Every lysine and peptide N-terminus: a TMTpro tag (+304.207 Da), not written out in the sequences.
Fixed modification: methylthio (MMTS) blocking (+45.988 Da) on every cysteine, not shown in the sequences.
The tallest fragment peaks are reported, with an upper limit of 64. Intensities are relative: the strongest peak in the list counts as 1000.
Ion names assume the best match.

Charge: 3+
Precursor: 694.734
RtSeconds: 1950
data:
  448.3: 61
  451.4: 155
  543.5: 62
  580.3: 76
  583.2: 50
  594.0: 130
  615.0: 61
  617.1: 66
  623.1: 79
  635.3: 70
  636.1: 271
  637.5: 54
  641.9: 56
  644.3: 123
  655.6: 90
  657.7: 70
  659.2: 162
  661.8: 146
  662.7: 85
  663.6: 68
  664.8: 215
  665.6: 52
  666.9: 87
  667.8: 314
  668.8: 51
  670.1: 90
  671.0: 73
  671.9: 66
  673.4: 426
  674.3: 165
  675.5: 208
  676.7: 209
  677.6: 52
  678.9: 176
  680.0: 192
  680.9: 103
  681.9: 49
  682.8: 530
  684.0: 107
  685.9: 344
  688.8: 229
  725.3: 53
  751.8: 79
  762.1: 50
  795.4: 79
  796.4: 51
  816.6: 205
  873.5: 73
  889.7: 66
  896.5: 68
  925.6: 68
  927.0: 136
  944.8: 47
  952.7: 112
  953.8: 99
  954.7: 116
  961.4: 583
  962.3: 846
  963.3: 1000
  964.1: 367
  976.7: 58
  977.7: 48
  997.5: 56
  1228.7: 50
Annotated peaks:
y1: 451.4
y2: 580.3
y4: 795.4
y5: 896.5
y6: 997.5
y10²⁺: 673.4
b6²⁺: 594.0
b7²⁺: 644.3
b9²⁺: 751.8
b10²⁺: 816.6
b8-H2O²⁺: 685.9
precursor-H2O³⁺: 688.8
y4+i: 796.4
Top hit: KSSSSTTTNEK
Certainty: very high
Calculated monoisotopic mass: 2081.1786 Da; Matched intensity: 20%; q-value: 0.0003; From protein: AT-rich interactive domain-containing protein 1A (ARID1A, O14497); Residues: 997-1007; Residues whose order the peaks leave open: T8-N9

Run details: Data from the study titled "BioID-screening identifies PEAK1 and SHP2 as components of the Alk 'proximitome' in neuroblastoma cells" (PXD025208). Organism: Homo sapiens. Recorded for this sample: strain: neuroblastoma cell line expressing inducible ALK-BirA*; material: cells; extract: streptavidin pull-down of biotinylated proteins. Digestion was done with trypsin. MS instrument: Orbitrap Fusion Lumos | fragmentation: CID. Fragment masses are of low resolution, good to about 0.5 m/z.